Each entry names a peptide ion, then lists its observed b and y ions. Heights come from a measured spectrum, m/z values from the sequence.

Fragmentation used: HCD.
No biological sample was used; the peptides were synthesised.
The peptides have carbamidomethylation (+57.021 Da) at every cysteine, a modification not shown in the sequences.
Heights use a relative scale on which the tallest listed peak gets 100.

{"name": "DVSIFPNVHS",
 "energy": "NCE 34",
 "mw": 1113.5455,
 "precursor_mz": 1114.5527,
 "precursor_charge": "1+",
 "mz": [215.103, 243.109, 302.135, 342.177, 415.219, 456.220, 553.273, 562.287, 700.341, 773.383, 872.451, 900.457, 999.526, 1009.510],
 "intensity": [11, 64, 29, 17, 15, 5, 100, 10, 24, 2, 6, 5, 3, 6],
 "ann": ["b(2)", "y(2)", "b(3)", "y(3)", "b(4)", "y(4)", "y(5)", "b(5)", "y(6)", "b(7)", "b(8)", "y(8)", "y(9)", "b(9)"]}

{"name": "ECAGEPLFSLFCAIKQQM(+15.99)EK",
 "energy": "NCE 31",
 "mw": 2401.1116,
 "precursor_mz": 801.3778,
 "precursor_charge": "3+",
 "mz": [147.113, 276.155, 290.081, 361.118, 418.139, 423.191, 547.182, 551.249, 649.815, 679.308, 706.357, 749.873, 807.403, 823.407, 879.950, 920.487, 928.476, 991.524, 992.997, 1021.508, 1057.026, 1151.555, 1298.623, 1411.707, 1498.739],
 "intensity": [3, 3, 25, 6, 6, 6, 6, 4, 5, 9, 4, 13, 15, 26, 7, 13, 100, 6, 4, 17, 18, 12, 12, 3, 4],
 "ann": ["y(1)", "y(2)", "b(2)", "b(3)", "b(4)", "y(3)", "b(5)", "y(4)", "y(10)^2", "y(5)", "y(11)^2", "y(12)^2", "y(6)", "y(13)^2", "y(14)^2", "y(7)", "y(15)^2", "y(8)", "y(16)^2", "y(17)^2", "y(18)^2", "y(9)", "y(10)", "y(11)", "y(12)"]}

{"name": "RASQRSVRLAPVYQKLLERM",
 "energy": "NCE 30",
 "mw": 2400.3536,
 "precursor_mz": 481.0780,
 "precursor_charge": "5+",
 "mz": [150.058, 306.159, 314.518, 331.189, 375.892, 395.236, 408.242, 435.202, 441.265, 495.620, 538.306, 540.797, 548.286, 581.004, 638.858, 661.370, 742.926, 789.465, 806.955],
 "intensity": [4, 7, 2, 4, 7, 7, 7, 29, 53, 93, 89, 2, 100, 58, 4, 78, 13, 13, 4],
 "ann": ["y(1)", "y(2)", "b(8)^3", "y(5)^2", "b(10)^3", "y(6)^2", "b(11)^3", "y(3)", "b(12)^3", "b(13)^3", "b(14)^3", "y(8)^2", "y(4)", "b(15)^3", "y(10)^2", "y(5)", "b(13)^2", "y(6)", "b(14)^2"]}

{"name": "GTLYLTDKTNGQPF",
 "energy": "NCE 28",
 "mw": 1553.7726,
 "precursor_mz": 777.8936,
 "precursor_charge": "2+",
 "mz": [159.076, 263.139, 272.160, 435.224, 548.308, 649.356, 906.432, 993.525, 1007.479, 1120.563, 1283.627, 1292.648],
 "intensity": [2, 100, 4, 6, 2, 2, 4, 2, 7, 8, 2, 13],
 "ann": ["b(2)", "y(2)", "b(3)", "b(4)", "b(5)", "b(6)", "y(8)", "b(9)", "y(9)", "y(10)", "y(11)", "b(12)"]}

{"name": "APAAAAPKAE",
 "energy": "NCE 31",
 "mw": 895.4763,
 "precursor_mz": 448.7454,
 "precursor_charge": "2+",
 "mz": [148.060, 169.097, 219.098, 240.134, 311.171, 339.700, 347.193, 382.208, 413.227, 444.245, 453.246, 515.282, 586.320, 657.357, 728.394],
 "intensity": [8, 72, 10, 51, 23, 7, 10, 20, 30, 100, 4, 24, 22, 39, 53],
 "ann": ["y(1)", "b(2)", "y(2)", "b(3)", "b(4)", "b(8)^2", "y(3)", "b(5)", "y(9)^2", "y(4)", "b(6)", "y(5)", "y(6)", "y(7)", "y(8)"]}

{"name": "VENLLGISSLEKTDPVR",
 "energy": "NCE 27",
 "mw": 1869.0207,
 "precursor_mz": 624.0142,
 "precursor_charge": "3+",
 "mz": [175.119, 229.118, 343.161, 371.240, 456.245, 479.272, 486.267, 522.788, 566.304, 569.329, 587.315, 622.846, 642.364, 651.357, 707.899, 715.410, 764.441, 821.462, 844.452, 885.983, 957.536, 1044.568, 1131.600, 1301.706, 1414.790],
 "intensity": [4, 43, 36, 44, 16, 1, 2, 4, 15, 5, 6, 9, 2, 100, 81, 6, 19, 64, 5, 17, 2, 6, 7, 4, 1],
 "ann": ["y(1)", "b(2)", "b(3)", "y(3)", "b(4)", "y(8)^2", "y(4)", "y(9)^2", "y(10)^2", "b(5)", "y(5)", "y(11)^2", "b(12)^2", "y(12)^2", "y(13)^2", "y(6)", "y(14)^2", "y(15)^2", "y(7)", "y(16)^2", "y(8)", "y(9)", "y(10)", "y(12)", "y(13)"]}

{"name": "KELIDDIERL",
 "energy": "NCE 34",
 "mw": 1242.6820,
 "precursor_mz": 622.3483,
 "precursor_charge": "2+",
 "mz": [132.102, 258.145, 288.203, 371.229, 417.246, 484.313, 530.330, 556.801, 599.340, 645.357, 714.367, 760.384, 827.451, 873.468, 956.494, 986.552, 1115.594],
 "intensity": [8, 25, 20, 34, 17, 10, 49, 5, 7, 56, 7, 98, 3, 90, 2, 100, 64],
 "ann": ["y(1)", "b(2)", "y(2)", "b(3)", "y(3)", "b(4)", "y(4)", "b(9)^2", "b(5)", "y(5)", "b(6)", "y(6)", "b(7)", "y(7)", "b(8)", "y(8)", "y(9)"]}

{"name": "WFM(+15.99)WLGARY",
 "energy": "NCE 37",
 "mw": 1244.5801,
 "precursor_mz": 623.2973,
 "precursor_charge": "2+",
 "mz": [182.081, 334.155, 338.182, 409.219, 466.241, 481.190, 579.325, 765.404, 912.440, 1059.508],
 "intensity": [22, 11, 9, 8, 88, 19, 67, 100, 40, 17],
 "ann": ["y(1)", "b(2)", "y(2)", "y(3)", "y(4)", "b(3)", "y(5)", "y(6)", "y(7)", "y(8)"]}

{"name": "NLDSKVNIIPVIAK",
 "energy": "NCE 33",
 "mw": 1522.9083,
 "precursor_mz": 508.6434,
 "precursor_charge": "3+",
 "mz": [147.113, 218.150, 228.134, 264.181, 331.234, 343.161, 386.203, 430.302, 527.355, 547.868, 591.384, 640.439, 648.898, 657.357, 705.440, 753.523, 771.400, 867.566, 884.484, 966.635],
 "intensity": [8, 15, 12, 10, 18, 2, 1, 4, 100, 5, 10, 14, 20, 8, 4, 5, 9, 17, 10, 12],
 "ann": ["y(1)", "y(2)", "b(2)", "y(5)^2", "y(3)", "b(3)", "b(7)^2", "y(4)", "y(5)", "y(10)^2", "y(11)^2", "y(6)", "y(12)^2", "b(6)", "y(13)^2", "y(7)", "b(7)", "y(8)", "b(8)", "y(9)"]}

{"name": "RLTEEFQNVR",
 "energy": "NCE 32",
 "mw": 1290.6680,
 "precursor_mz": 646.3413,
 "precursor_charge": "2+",
 "mz": [175.119, 629.325, 663.357, 1018.495, 1135.574],
 "intensity": [100, 100, 33, 33, 33],
 "ann": ["y(1)", "b(5)", "y(5)", "b(8)", "y(9)"]}

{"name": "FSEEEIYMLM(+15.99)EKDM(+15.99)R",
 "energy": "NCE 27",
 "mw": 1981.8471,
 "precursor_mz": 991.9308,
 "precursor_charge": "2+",
 "mz": [175.119, 235.108, 322.154, 364.150, 437.181, 493.193, 565.276, 622.235, 681.317, 694.319, 735.320, 745.838, 810.359, 841.354, 874.881, 898.383, 918.397, 954.438, 1029.423, 1085.479, 1248.542, 1361.626, 1661.707],
 "intensity": [11, 6, 100, 10, 29, 21, 22, 55, 7, 11, 24, 9, 20, 39, 11, 24, 19, 52, 9, 69, 98, 27, 22],
 "ann": ["y(1)", "b(2)", "y(2)", "b(3)", "y(3)", "b(4)", "y(4)", "b(5)", "y(10)^2", "y(5)", "b(6)", "y(11)^2", "y(12)^2", "y(6)", "y(13)^2", "b(7)", "y(14)^2", "y(7)", "b(8)", "y(8)", "y(9)", "y(10)", "b(13)"]}